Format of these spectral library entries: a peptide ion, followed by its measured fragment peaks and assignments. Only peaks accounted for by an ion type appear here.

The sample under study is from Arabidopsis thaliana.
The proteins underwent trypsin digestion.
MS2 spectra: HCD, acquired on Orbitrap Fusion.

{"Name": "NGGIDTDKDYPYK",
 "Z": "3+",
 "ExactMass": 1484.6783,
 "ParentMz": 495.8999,
 "peaks": [
  {"mz": 129.102, "intensity": 81, "label": "y(1)-H2O"},
  {"mz": 130.086, "intensity": 40, "label": "y(1)-NH3"},
  {"mz": 136.075, "intensity": 70, "label": "immonium Y"},
  {"mz": 144.076, "intensity": 12, "label": "a(2)"},
  {"mz": 147.112, "intensity": 63, "label": "y(1)"},
  {"mz": 172.072, "intensity": 18, "label": "b(2)"},
  {"mz": 189.087, "intensity": 14, "label": "int(DT-CO)"},
  {"mz": 217.082, "intensity": 11, "label": "int(DT)"},
  {"mz": 229.093, "intensity": 9, "label": "b(3)"},
  {"mz": 229.117, "intensity": 9, "label": "int(ID)"},
  {"mz": 233.128, "intensity": 28, "label": "int(YP-CO)"},
  {"mz": 261.123, "intensity": 18, "label": "int(YP)"},
  {"mz": 310.176, "intensity": 44, "label": "y(2)"},
  {"mz": 407.228, "intensity": 100, "label": "y(3)"},
  {"mz": 460.203, "intensity": 10, "label": "int(DTDK)"},
  {"mz": 515.249, "intensity": 39, "label": "y(8) 2+"},
  {"mz": 563.756, "intensity": 22, "label": "y(9)-H2O 2+"},
  {"mz": 564.259, "intensity": 22, "label": "y(9)-H2O 2+ iso1"},
  {"mz": 570.293, "intensity": 60, "label": "y(4)"},
  {"mz": 572.763, "intensity": 76, "label": "y(9) 2+"},
  {"mz": 573.264, "intensity": 86, "label": "y(9) 2+ iso1"},
  {"mz": 629.309, "intensity": 11, "label": "y(10) 2+"},
  {"mz": 657.819, "intensity": 10, "label": "y(11) 2+"},
  {"mz": 685.320, "intensity": 38, "label": "y(5)"},
  {"mz": 813.415, "intensity": 19, "label": "y(6)"},
  {"mz": 928.443, "intensity": 20, "label": "y(7)"},
  {"mz": 1029.488, "intensity": 10, "label": "y(8)"},
  {"mz": 1144.518, "intensity": 16, "label": "y(9)"}
]}
Match confidence: 0.99

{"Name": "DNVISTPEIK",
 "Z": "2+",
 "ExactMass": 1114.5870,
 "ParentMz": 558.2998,
 "peaks": [
  {"mz": 86.097, "intensity": 10, "label": "immonium L/I"},
  {"mz": 88.040, "intensity": 6, "label": "a(1)"},
  {"mz": 202.085, "intensity": 10, "label": "a(2)"},
  {"mz": 212.069, "intensity": 8, "label": "b(2)-H2O"},
  {"mz": 213.052, "intensity": 7, "label": "b(2)-NH3"},
  {"mz": 227.104, "intensity": 9, "label": "int(PE)"},
  {"mz": 230.080, "intensity": 100, "label": "b(2)"},
  {"mz": 260.199, "intensity": 8, "label": "y(2)"},
  {"mz": 301.152, "intensity": 5, "label": "a(3)"},
  {"mz": 329.151, "intensity": 21, "label": "b(3)"},
  {"mz": 340.190, "intensity": 7, "label": "int(PEI)"},
  {"mz": 486.300, "intensity": 29, "label": "y(4)"},
  {"mz": 587.348, "intensity": 7, "label": "y(5)"},
  {"mz": 674.382, "intensity": 22, "label": "y(6)"},
  {"mz": 787.470, "intensity": 17, "label": "y(7)"}
]}
Match confidence: 0.99

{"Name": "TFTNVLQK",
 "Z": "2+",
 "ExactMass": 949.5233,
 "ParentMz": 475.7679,
 "peaks": [
  {"mz": 84.044, "intensity": 6, "label": "immonium Q-NH3"},
  {"mz": 84.081, "intensity": 8, "label": "immonium K-NH3"},
  {"mz": 86.096, "intensity": 21, "label": "immonium L/I"},
  {"mz": 101.071, "intensity": 11, "label": "immonium Q"},
  {"mz": 120.080, "intensity": 34, "label": "immonium F"},
  {"mz": 129.102, "intensity": 13, "label": "y(1)-H2O"},
  {"mz": 130.086, "intensity": 13, "label": "y(1)-NH3"},
  {"mz": 147.113, "intensity": 13, "label": "y(1)"},
  {"mz": 214.119, "intensity": 3, "label": "int(NV)"},
  {"mz": 216.098, "intensity": 14, "label": "int(TN)"},
  {"mz": 221.128, "intensity": 100, "label": "a(2)"},
  {"mz": 242.150, "intensity": 6, "label": "int(LQ)"},
  {"mz": 249.123, "intensity": 13, "label": "b(2)"},
  {"mz": 257.160, "intensity": 9, "label": "y(2)-H2O"},
  {"mz": 258.145, "intensity": 13, "label": "y(2)-NH3"},
  {"mz": 275.171, "intensity": 13, "label": "y(2)"},
  {"mz": 315.167, "intensity": 21, "label": "int(TNV)"},
  {"mz": 327.204, "intensity": 3, "label": "int(NVL)"},
  {"mz": 388.256, "intensity": 15, "label": "y(3)"},
  {"mz": 416.238, "intensity": 3, "label": "y(7)-H2O 2+"},
  {"mz": 428.253, "intensity": 5, "label": "int(TNVL)"},
  {"mz": 466.763, "intensity": 3, "label": "parent-H2O 2+"},
  {"mz": 487.325, "intensity": 6, "label": "y(4)"},
  {"mz": 545.271, "intensity": 2, "label": "b(5)-H2O"},
  {"mz": 601.366, "intensity": 11, "label": "y(5)"},
  {"mz": 685.385, "intensity": 2, "label": "y(6)-NH3"},
  {"mz": 702.414, "intensity": 38, "label": "y(6)"}
]}
Match confidence: 0.99

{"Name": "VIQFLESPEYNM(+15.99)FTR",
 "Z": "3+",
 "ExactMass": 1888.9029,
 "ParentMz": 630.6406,
 "peaks": [
  {"mz": 136.075, "intensity": 52, "label": "immonium Y"},
  {"mz": 175.119, "intensity": 34, "label": "y(1)"},
  {"mz": 185.165, "intensity": 100, "label": "a(2)"},
  {"mz": 213.160, "intensity": 28, "label": "b(2)"},
  {"mz": 341.218, "intensity": 80, "label": "b(3)"},
  {"mz": 389.220, "intensity": 26, "label": "int(IQF)"},
  {"mz": 423.237, "intensity": 27, "label": "y(3)"},
  {"mz": 506.277, "intensity": 30, "label": "y(4)-CH4SO"},
  {"mz": 528.730, "intensity": 19, "label": "y(8)-NH3 2+"},
  {"mz": 537.244, "intensity": 67, "label": "y(8) 2+"},
  {"mz": 570.276, "intensity": 22, "label": "y(4)"},
  {"mz": 620.322, "intensity": 51, "label": "y(5)-CH4SO"},
  {"mz": 684.312, "intensity": 43, "label": "y(5)"},
  {"mz": 783.381, "intensity": 62, "label": "y(6)-CH4SO"},
  {"mz": 847.383, "intensity": 47, "label": "y(6)"},
  {"mz": 976.422, "intensity": 35, "label": "y(7)"},
  {"mz": 1009.475, "intensity": 36, "label": "y(8)-CH4SO"},
  {"mz": 1073.476, "intensity": 37, "label": "y(8)"}
]}
Match confidence: 0.99

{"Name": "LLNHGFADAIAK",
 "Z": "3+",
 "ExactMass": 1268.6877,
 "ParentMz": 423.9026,
 "peaks": [
  {"mz": 110.071, "intensity": 52, "label": "immonium H"},
  {"mz": 120.080, "intensity": 14, "label": "immonium F"},
  {"mz": 129.102, "intensity": 54, "label": "y(1)-H2O"},
  {"mz": 130.086, "intensity": 38, "label": "y(1)-NH3"},
  {"mz": 147.112, "intensity": 62, "label": "y(1)"},
  {"mz": 187.071, "intensity": 8, "label": "int(AD)"},
  {"mz": 195.087, "intensity": 9, "label": "int(HG)"},
  {"mz": 199.180, "intensity": 51, "label": "a(2)"},
  {"mz": 200.139, "intensity": 20, "label": "y(2)-H2O"},
  {"mz": 218.150, "intensity": 100, "label": "y(2)"},
  {"mz": 224.114, "intensity": 10, "label": "int(NH-CO)"},
  {"mz": 227.175, "intensity": 7, "label": "b(2)"},
  {"mz": 228.134, "intensity": 7, "label": "int(LN)"},
  {"mz": 252.109, "intensity": 40, "label": "int(NH)"},
  {"mz": 258.108, "intensity": 13, "label": "int(ADA)"},
  {"mz": 300.156, "intensity": 8, "label": "int(DAI)"},
  {"mz": 309.130, "intensity": 13, "label": "int(NHG)"},
  {"mz": 331.234, "intensity": 21, "label": "y(3)"},
  {"mz": 365.193, "intensity": 17, "label": "int(LNH)"},
  {"mz": 371.193, "intensity": 7, "label": "int(ADAI)"},
  {"mz": 402.272, "intensity": 28, "label": "y(4)"},
  {"mz": 422.215, "intensity": 8, "label": "int(LNHG)"},
  {"mz": 465.246, "intensity": 52, "label": "y(9) 2+"},
  {"mz": 513.754, "intensity": 12, "label": "y(10)-NH3 2+"},
  {"mz": 517.299, "intensity": 20, "label": "y(5)"},
  {"mz": 522.268, "intensity": 16, "label": "y(10) 2+"},
  {"mz": 570.296, "intensity": 10, "label": "y(11)-NH3 2+"},
  {"mz": 578.810, "intensity": 9, "label": "y(11) 2+"},
  {"mz": 588.336, "intensity": 20, "label": "y(6)"},
  {"mz": 735.405, "intensity": 14, "label": "y(7)"},
  {"mz": 792.426, "intensity": 53, "label": "y(8)"},
  {"mz": 868.433, "intensity": 9, "label": "b(8)"},
  {"mz": 929.487, "intensity": 9, "label": "y(9)"},
  {"mz": 939.471, "intensity": 12, "label": "b(9)"}
]}
Match confidence: 0.99

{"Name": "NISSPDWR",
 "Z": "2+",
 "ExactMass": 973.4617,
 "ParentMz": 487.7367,
 "peaks": [
  {"mz": 86.096, "intensity": 29, "label": "immonium L/I"},
  {"mz": 87.055, "intensity": 3, "label": "a(1)"},
  {"mz": 88.039, "intensity": 9, "label": "immonium D"},
  {"mz": 159.091, "intensity": 1, "label": "immonium W"},
  {"mz": 175.119, "intensity": 8, "label": "y(1)"},
  {"mz": 183.112, "intensity": 16, "label": "int(IS-H2O)"},
  {"mz": 200.139, "intensity": 100, "label": "a(2)"},
  {"mz": 201.123, "intensity": 4, "label": "int(IS)"},
  {"mz": 211.107, "intensity": 3, "label": "b(2)-NH3"},
  {"mz": 213.087, "intensity": 3, "label": "int(PD)"},
  {"mz": 228.134, "intensity": 13, "label": "b(2)"},
  {"mz": 287.143, "intensity": 4, "label": "y(4) 2+"},
  {"mz": 297.155, "intensity": 2, "label": "b(3)-H2O"},
  {"mz": 298.139, "intensity": 2, "label": "b(3)-NH3"},
  {"mz": 315.165, "intensity": 2, "label": "b(3)"},
  {"mz": 344.171, "intensity": 4, "label": "y(2)-NH3"},
  {"mz": 361.198, "intensity": 79, "label": "y(2)"},
  {"mz": 399.164, "intensity": 1, "label": "int(PDW)"},
  {"mz": 459.196, "intensity": 1, "label": "y(3)-NH3"},
  {"mz": 476.223, "intensity": 2, "label": "y(3)"},
  {"mz": 556.250, "intensity": 7, "label": "y(4)-NH3"},
  {"mz": 573.276, "intensity": 11, "label": "y(4)"},
  {"mz": 643.285, "intensity": 1, "label": "y(5)-NH3"},
  {"mz": 660.307, "intensity": 13, "label": "y(5)"},
  {"mz": 729.330, "intensity": 2, "label": "y(6)-H2O"},
  {"mz": 730.310, "intensity": 1, "label": "y(6)-NH3"},
  {"mz": 747.338, "intensity": 84, "label": "y(6)"}
]}
Match confidence: 0.99